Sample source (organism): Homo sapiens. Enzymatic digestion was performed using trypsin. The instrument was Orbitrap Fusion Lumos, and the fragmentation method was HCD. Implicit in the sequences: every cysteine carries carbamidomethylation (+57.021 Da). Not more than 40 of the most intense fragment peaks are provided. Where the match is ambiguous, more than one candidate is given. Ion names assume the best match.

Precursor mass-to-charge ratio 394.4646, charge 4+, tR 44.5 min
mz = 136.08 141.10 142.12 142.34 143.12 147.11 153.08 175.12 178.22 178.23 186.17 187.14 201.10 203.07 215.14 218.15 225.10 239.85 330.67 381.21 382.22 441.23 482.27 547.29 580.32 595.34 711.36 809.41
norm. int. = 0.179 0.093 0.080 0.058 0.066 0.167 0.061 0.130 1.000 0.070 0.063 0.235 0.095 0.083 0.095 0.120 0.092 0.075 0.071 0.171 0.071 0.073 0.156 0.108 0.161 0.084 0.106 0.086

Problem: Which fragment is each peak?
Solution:
y1 +K 147.11
y2 +A 218.15
y3 +Y 381.21
y4 +T 482.27
y5 +I 595.34
b2 +IT 215.14
b9++ 547.29
a2 187.14
Y immonium 136.08

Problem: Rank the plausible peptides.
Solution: ITPSHAMK(+114.04)ITYAK
How sure: 99%
Runners-up: n/a

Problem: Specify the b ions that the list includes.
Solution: b2 and b9.

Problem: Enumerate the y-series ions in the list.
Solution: y1, y2, y3, y4 and y5.